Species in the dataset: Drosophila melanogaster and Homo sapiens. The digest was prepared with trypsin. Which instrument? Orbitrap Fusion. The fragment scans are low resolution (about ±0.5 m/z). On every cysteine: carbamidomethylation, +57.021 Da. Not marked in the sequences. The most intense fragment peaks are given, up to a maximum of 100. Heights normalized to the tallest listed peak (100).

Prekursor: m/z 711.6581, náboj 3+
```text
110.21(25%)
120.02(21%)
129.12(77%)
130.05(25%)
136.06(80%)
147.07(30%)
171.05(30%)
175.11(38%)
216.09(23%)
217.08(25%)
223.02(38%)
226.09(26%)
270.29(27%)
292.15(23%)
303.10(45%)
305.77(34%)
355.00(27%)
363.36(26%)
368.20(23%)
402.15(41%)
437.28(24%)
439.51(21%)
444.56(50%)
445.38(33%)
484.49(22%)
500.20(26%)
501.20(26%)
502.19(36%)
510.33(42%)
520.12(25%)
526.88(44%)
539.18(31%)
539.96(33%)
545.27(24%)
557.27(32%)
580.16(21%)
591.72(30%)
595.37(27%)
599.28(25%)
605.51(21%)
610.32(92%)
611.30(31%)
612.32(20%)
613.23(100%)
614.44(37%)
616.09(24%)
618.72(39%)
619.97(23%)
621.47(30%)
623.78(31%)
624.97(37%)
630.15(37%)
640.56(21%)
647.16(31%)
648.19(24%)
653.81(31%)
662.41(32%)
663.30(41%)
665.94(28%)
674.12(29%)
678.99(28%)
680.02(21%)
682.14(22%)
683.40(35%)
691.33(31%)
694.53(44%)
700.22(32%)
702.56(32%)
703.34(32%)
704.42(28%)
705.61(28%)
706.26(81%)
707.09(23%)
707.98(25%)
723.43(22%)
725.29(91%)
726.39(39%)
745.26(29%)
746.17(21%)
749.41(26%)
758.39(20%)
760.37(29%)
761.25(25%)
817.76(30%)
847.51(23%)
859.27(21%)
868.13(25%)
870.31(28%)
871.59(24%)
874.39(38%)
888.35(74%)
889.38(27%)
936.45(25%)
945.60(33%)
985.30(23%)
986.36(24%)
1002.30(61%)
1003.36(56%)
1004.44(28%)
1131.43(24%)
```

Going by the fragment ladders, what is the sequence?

The precursor at m/z 711.6581 with charge 3+ has a neutral mass of 2131.952 Da.

Reading from the C-terminal end, the y series starts at water plus a proton (19.018):
y1 175.11: +156.09 = R
y2 303.10: +127.99 = K/Q
y3 402.15: +99.05 = V
y4 539.18: +137.03 = H
y5 610.32: +71.14 = A
y6 725.29: +114.97 = D
y7 888.35: +163.06 = Y
y8 1002.30: +113.95 = N
What remains between the final y ion and the whole peptide (MH+)? 1130.66 = a gap of unknown composition

b fragments, read from the N-terminus, starting with one proton (1.007):
b? 500.20: +499.19 = a gap of unknown composition
b? 647.16: +146.96 = F
b? 760.37: +113.21 = L/I
b? 874.39: +114.02 = N
b? 1131.43: +257.04 = a gap consistent with A + W, or C(+57.02) + P, or E + K/Q, or R + T

Result: {499.19}FLN{257.04}NYDAHV(K/Q)R, incomplete where a mass is shown. Leu and Ile weigh the same, so both are written L.

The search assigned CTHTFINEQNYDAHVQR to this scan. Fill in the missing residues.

The gap of 499.19 is C[+57.0215]THT, calculated 499.185.
The gap of 257.04 is EQ, calculated 257.101.
Total: 2131.949 Da calculated, 2131.952 Da from the precursor.

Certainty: high
Interpreted peaks: 120.02 Imm-F, 136.06 Imm-Y, 175.11 y1, 270.29 y4(2+), 303.10 y2, 305.77 y5(2+), 363.36 y6(2+), 402.15 y3, 500.20 b4, 502.19 b8(2+) or y8(2+), 539.18 y4, 610.32 y5, 611.30 y5 iso1, 630.15 y10(2+), 647.16 b5, 653.81 b16(3+), 725.29 y6, 726.39 y6 iso1, 760.37 b6, 817.76 y13(2+), 868.13 y14(2+), 870.31 y7-H2O, 874.39 b7, 888.35 y7, 889.38 y7 iso1, 936.45 y15(2+), 1002.30 y8, 1131.43 b9